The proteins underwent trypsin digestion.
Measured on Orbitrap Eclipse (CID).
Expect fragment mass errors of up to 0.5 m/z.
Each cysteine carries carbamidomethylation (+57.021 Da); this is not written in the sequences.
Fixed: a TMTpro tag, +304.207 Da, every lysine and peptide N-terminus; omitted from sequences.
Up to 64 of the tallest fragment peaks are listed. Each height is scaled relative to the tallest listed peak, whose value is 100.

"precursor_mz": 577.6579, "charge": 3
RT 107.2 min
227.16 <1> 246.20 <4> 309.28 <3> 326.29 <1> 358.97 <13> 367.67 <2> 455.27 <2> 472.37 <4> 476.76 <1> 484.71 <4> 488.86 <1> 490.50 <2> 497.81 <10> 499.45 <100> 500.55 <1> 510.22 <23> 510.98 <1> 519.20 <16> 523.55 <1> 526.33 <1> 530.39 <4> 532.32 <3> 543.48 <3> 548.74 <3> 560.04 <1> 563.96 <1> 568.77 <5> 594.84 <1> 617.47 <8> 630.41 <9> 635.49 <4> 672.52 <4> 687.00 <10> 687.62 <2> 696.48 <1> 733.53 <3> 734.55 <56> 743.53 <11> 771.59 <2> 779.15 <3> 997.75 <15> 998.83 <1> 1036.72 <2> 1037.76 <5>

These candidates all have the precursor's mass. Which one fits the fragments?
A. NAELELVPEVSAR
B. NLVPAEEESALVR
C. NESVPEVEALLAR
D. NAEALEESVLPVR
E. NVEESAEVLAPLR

Option C, NESVPEVEALLAR.

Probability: 99%
Identified fragments:
| m/z | ion |
|---|---|
| 499.45 | y9++ |
| 734.55 | b4 |
| 997.75 | y9 |
| 743.53 | b11++ |
| 687.00 | b10++ |
| 630.41 | b9++ |
| 617.47 | b3-H2O |
| 672.52 | y6 |
| 635.49 | b3 |
| 246.20 | y2 |
| 472.37 | y4 |
| 779.15 | b12++ |
| 543.48 | y5 |
| 771.59 | y7 |
| 998.83 | y9 isotope |